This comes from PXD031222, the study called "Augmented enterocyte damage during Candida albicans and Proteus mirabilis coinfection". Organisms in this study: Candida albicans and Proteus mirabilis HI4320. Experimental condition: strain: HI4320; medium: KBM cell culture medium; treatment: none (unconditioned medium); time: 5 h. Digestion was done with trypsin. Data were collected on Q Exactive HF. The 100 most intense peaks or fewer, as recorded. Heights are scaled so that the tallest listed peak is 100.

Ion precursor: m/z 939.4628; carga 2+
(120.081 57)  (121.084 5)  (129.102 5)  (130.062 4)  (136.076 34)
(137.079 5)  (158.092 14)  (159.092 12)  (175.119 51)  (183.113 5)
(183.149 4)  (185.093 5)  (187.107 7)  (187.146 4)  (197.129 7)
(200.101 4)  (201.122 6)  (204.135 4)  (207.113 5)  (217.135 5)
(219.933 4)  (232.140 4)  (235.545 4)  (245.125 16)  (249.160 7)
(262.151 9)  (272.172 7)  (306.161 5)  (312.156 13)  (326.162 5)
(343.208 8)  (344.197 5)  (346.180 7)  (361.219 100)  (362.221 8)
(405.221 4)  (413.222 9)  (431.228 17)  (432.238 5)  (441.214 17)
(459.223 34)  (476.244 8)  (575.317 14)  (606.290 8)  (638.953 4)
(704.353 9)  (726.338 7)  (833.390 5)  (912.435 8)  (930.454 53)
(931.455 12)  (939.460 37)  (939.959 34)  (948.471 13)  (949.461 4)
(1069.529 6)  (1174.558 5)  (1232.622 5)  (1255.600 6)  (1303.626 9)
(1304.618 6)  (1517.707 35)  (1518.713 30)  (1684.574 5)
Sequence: [Gln->pyro-Glu]-QLSFFWRPEEVDVSR
Confidence in the match: confident, 99%
Modified residues: cyclisation to pyroglutamate on the N-terminus
Precursor mass error: +0.1 ppm
Explained intensity: 80%
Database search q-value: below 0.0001
Source protein: ribonucleoside-diphosphate reductase (nrdB, B4EZ32)
Measured neutral mass: 1876.911 Da
Fragment annotation: 120.08 immonium F, 121.08 immonium F isotope, 158.09 y1-NH3, 159.09 immonium W, 175.12 y1, 183.11 LS-H2O internal, 187.11 VS internal, 197.13 a2, 201.12 LS internal, 207.11 b2-H2O, 245.13 y2-NH3, 262.15 y2, 312.16 b3, 343.21 y3-H2O, 344.20 y3-NH3, 361.22 y3, 362.22 y3 isotope, 431.23 a4, 441.21 b4-H2O, 459.22 b4, 476.24 y4, 575.32 y5, 606.29 b5, 704.35 y6, 833.39 y7, 912.44 y8-H2O, 930.45 y8, 931.46 y8 isotope, 939.46 p++, 939.96 p++ isotope, 948.47 b7, 1069.53 y9-NH3, 1174.56 b9, 1255.60 y10-NH3, 1303.63 b10, 1517.71 b12, 1518.71 b12 isotope